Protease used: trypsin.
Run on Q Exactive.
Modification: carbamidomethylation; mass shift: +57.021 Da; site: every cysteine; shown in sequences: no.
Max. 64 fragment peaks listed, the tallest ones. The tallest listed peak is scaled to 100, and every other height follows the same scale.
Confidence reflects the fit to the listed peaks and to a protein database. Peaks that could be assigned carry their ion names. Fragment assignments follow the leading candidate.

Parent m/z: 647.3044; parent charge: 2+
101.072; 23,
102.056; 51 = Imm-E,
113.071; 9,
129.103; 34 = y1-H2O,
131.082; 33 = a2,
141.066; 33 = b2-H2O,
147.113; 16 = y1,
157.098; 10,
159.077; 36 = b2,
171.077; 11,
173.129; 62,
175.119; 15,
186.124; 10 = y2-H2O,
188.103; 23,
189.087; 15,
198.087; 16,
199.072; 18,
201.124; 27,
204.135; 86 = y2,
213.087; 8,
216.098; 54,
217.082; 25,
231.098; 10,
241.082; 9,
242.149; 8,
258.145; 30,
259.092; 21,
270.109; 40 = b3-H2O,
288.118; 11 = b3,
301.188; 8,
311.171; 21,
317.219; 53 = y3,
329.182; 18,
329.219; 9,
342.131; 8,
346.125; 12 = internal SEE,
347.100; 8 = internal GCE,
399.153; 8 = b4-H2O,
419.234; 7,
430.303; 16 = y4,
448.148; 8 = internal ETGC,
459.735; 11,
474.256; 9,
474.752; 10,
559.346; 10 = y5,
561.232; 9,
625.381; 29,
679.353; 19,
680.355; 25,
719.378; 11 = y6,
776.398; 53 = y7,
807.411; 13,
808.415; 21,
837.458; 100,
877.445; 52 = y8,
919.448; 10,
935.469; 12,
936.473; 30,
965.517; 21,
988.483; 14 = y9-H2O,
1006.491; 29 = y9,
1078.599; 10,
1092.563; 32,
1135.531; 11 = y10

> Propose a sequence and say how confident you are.
ASEETGCEILGK [firm, 99%]
Looks chimeric with: TVGVQQGTAQFR/2 at m/z 646.35, with 175.119 [y1] | 201.124 [b2] | 258.145 [b3] | 679.353 [y6] | 807.411 [y7] | 935.469 [y8]